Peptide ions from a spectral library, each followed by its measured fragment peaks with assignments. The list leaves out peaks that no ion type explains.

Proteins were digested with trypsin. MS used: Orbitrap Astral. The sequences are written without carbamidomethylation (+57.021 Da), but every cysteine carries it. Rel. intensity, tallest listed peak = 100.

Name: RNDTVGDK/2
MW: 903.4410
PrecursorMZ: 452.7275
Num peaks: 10
129.102 64 y1-H2O
130.086 64 y1-NH3
147.113 100 y1
319.160 47 y3
386.177 38 b3
443.721 25 precursor-H2O++
487.226 44 b4
586.293 25 b5
643.316 61 b6
758.342 78 b7
Confidence in the match: high, 99%

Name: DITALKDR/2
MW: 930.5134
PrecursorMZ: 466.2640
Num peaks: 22
145.097 7 internal-TA-CO
157.133 37 internal-AL-CO
173.091 6 internal-TA
175.119 25 y1
185.128 18 internal-AL
201.123 100 a2
229.118 32 b2
266.166 4 y4++
290.145 8 y2
301.684 7 y5++
312.155 8 b3-H2O
330.165 7 b3
343.203 4 y6-H2O++
352.208 45 y6++
383.191 13 b4-H2O
401.202 5 b4
408.749 6 y7++
418.240 18 y3
457.258 7 precursor-H2O++
531.324 26 y4
602.361 40 y5
703.408 77 y6
Confidence in the match: high, 99%

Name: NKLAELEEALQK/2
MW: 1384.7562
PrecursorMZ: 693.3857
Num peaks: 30
129.102 79 y1-H2O
130.086 10 y1-NH3
147.113 18 y1
225.134 13 b2-H2O
226.118 76 b2-NH3
243.145 100 b2
257.160 7 y2-H2O
258.145 18 y2-NH3
275.171 21 y2
338.218 30 b3-H2O
339.203 20 b3-NH3
356.229 76 b3
388.255 13 y3
427.266 30 b4
459.292 24 y4
556.308 12 b5
588.333 17 y5
636.364 17 y11++
636.865 18 y11++ 13C
684.378 11 precursor-H2O++
684.870 33 precursor-NH3++
685.372 47 precursor-NH3++ 13C
717.376 22 y6
830.461 29 y7
927.477 8 b8
959.502 36 y8
998.514 12 b9
1030.541 95 y9
1111.601 10 b10
1143.623 72 y10
Confidence in the match: high, 99%

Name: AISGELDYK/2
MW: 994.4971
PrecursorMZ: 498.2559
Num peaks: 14
129.102 10 y1-H2O
130.086 6 y1-NH3
136.075 14 immonium Y
147.113 10 y1
157.133 100 a2
185.128 23 b2
201.123 5 internal-IS
274.103 9 internal-SGE
310.175 24 y2
425.202 9 y3
538.286 10 y4
724.350 16 y6
793.370 5 y7-H2O
811.381 78 y7
Confidence in the match: high, 99%